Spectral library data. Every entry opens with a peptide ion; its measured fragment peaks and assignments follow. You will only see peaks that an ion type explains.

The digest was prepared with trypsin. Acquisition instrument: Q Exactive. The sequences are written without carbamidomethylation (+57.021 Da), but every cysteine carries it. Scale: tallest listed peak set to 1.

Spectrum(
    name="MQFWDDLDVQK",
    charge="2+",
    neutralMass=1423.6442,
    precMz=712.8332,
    mz=[101.071,104.054,120.081,129.103,130.086,147.113,159.092,243.081,257.162,258.146,260.107,275.173,344.144,374.240,389.166,417.139,459.173,489.264,602.348,832.396,1018.483,1165.541],
    intensity=[0.153,1.000,0.560,0.429,0.166,0.300,0.254,0.260,0.137,0.176,0.589,0.135,0.150,0.139,0.064,0.082,0.135,0.048,0.073,0.144,0.137,0.082],
    ann=["Q immonium","M immonium","F immonium","y1-18","y1-17","y1","W immonium","b2-17","y2-18","y2-17","b2","y2","internal DDL","y3","b3-18","internal WDD","internal DDLD","y4","y5","y7","y8","y9"]
)
How sure: confident